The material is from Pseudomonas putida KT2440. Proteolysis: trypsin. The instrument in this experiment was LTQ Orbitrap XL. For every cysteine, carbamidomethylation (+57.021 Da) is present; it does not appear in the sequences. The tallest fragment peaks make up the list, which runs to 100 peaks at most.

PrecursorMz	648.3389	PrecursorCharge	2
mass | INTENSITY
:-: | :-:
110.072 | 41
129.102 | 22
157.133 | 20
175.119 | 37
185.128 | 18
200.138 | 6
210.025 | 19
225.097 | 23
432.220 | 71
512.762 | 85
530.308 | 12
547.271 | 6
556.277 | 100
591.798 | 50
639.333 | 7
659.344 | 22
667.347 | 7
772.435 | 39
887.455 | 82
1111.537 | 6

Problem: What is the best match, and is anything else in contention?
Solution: IASHDLENLQR
Certainty: secure

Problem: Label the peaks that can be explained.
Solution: 556.277: y9 2+, 512.762: y8 2+, 887.455: y7, 591.798: y10 2+, 110.072: imm(H), 772.435: y6, 175.119: y1, 225.097: int. SH, 659.344: y5, 157.133: a2, 185.128: b2, 530.308: y4, 639.333: precursor-H2O 2+, 1111.537: y9, 547.271: y9-H2O 2+